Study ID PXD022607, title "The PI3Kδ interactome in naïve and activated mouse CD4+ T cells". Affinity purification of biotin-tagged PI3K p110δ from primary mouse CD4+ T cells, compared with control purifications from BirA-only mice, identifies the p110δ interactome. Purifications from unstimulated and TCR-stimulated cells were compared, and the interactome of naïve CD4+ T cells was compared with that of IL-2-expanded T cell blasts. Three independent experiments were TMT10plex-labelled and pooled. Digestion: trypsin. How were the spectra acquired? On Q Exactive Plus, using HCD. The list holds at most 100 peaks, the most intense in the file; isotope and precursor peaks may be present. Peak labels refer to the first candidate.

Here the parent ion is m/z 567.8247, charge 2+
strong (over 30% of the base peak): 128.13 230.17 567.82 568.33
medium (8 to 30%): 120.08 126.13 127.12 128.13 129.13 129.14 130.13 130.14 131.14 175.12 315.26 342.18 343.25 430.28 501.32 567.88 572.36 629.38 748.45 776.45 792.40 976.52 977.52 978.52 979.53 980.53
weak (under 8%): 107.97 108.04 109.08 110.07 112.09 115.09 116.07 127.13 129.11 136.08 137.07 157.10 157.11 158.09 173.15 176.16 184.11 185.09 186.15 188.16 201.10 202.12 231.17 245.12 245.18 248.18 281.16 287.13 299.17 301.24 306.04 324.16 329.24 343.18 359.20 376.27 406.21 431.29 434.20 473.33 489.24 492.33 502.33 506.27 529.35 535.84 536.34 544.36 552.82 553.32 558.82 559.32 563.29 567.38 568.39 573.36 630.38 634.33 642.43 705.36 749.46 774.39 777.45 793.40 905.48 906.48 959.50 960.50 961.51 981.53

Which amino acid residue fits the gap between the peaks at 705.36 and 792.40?
The residue mass of serine (S) is 87.03, which matches the gap of 87.04.

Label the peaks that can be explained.
175.12 y1+ +R
359.20 y3+ +PS
506.27 y4+ +F
563.29 y5+ +G
634.33 y6+ +A
705.36 y7+ +A
792.40 y8+ +S
343.25 b1+ +[TMT6plex]-I
430.28 b2+ +S
501.32 b3+ +A
572.36 b4+ +A
629.38 b5+ +G
776.45 b6+ +F
157.11 y1-H2O+
158.09 y1-NH3+
245.12 y2-NH3+
342.18 y3-NH3+
489.24 y4-NH3+
774.39 y8-H2O+
315.26 a1+
473.33 a3+
544.36 a4+
748.45 a6+
558.82 p-H2O++
567.82 p++
157.10 int PS-CO
185.09 int PS
287.13 int SAAG
112.09 R-NH3 immonium
120.08 F immonium
129.11 R immonium
230.17 cleaved tag
126.13 tag reporter
127.12 tag reporter
127.13 tag reporter
128.13 tag reporter
128.13 tag reporter
129.13 tag reporter
129.14 tag reporter
130.13 tag reporter
130.14 tag reporter
131.14 tag reporter
231.17 cleaved tag iso1
343.18 y3-NH3+ iso1
431.29 b2+ iso1
502.33 b3+ iso1
559.32 p-H2O++ iso1
568.33 p++ iso1
573.36 b4+ iso1
630.38 b5+ iso1
749.46 a6+ iso1
777.45 b6+ iso1
793.40 y8+ iso1

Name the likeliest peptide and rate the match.
[TMT6plex]-ISAAGFPSR (confidence 0.99)